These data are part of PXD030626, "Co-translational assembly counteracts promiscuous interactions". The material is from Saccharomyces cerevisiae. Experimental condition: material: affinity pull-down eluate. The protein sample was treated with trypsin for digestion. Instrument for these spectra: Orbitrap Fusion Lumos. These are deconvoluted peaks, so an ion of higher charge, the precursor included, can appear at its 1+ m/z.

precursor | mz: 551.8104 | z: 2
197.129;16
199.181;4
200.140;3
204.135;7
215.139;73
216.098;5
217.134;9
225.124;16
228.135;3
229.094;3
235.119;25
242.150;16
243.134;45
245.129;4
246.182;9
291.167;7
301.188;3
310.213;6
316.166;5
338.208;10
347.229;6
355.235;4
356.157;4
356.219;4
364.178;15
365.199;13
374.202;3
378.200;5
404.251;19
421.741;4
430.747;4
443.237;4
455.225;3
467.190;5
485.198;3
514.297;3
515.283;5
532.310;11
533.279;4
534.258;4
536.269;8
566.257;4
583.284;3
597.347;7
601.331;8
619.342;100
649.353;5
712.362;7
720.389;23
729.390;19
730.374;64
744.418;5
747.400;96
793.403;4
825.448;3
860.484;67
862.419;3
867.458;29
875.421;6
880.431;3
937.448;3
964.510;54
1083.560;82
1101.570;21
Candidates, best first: {"ELIQSQGTVK": "99%"}
Intensity explained: 59%
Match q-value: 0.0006
Protein match: Partitioning protein REP1 (REP1, P03871)
Species: Saccharomyces cerevisiae
Stretches of unproven order: E1-L2, V9-K10
Peak identities: 246.18 y2 | 347.23 y3 | 404.25 y4 | 532.31 y5 | 619.34 y6 | 747.40 y7 | 374.20 y7++ | 860.48 y8 | 430.75 y8++ | 243.13 b2 | 356.22 b3 | 514.30 y5-H2O | 515.28 y5-NH3 | 601.33 y6-H2O | 729.39 y7-H2O | 730.37 y7-NH3 | 365.20 y7-H2O++ | 421.74 y8-H2O++ | 225.12 b2-H2O | 338.21 b3-H2O | 215.14 a2 | 216.10 int(QS) | 242.15 int(IQ) | 355.24 int(LIQ)